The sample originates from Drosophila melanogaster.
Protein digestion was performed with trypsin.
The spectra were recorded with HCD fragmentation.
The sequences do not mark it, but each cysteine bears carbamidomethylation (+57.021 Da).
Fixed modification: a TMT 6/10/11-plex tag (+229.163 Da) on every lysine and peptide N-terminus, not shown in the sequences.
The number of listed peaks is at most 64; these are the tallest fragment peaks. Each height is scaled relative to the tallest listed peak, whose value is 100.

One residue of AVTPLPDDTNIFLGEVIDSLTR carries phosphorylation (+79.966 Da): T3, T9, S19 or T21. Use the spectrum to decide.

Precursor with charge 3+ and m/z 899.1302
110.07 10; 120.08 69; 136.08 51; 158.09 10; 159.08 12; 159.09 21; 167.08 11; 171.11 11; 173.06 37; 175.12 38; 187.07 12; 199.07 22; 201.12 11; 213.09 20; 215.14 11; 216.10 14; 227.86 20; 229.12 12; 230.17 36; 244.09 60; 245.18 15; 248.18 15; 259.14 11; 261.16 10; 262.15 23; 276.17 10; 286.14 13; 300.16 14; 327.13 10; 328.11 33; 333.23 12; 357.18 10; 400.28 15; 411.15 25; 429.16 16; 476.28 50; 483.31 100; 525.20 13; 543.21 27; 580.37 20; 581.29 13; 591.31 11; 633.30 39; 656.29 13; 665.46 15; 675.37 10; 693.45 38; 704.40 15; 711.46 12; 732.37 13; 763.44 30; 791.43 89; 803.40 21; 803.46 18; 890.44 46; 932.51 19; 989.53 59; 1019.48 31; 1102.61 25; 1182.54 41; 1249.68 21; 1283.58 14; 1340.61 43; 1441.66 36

T3 fits b_3 at 581.29 and b_5 at 791.43; the alternative, T9, fails to. It is T3, and not S19, that fits y_4 at 476.28, b_5 at 791.43 and y_9 at 989.53. Evidence: y_4 at 476.28, b_5 at 791.43 and y_9 at 989.53. Fits T3. Does not fit T21. T3 is the site: AVT[+79.9663]PLPDDTNIFLGEVIDSLTR.

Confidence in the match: 99%
Assigned peaks: 483.31 = b_3-H3PO4, 791.43 = b_5, 120.08 = Imm-F, 989.53 = y_9, 476.28 = y_4, 693.45 = b_5-H3PO4, 175.12 = y_1, 230.17 = cleaved tag, 328.11 = PDD internal, 763.44 = a_5, 543.21 = PDDTN internal, 1102.61 = y_10, 1249.68 = y_11, 580.37 = b_4-H3PO4, 932.51 = y_8, 803.46 = y_7, 429.16 = PDDT internal, 704.40 = y_6, 400.28 = b_2, 300.16 = LGE internal, 581.29 = b_3, 286.14 = GEV internal, 656.29 = PDDTNI internal, 591.31 = y_5, 259.14 = y_2-NH3, 158.09 = y_1-NH3, 276.17 = y_2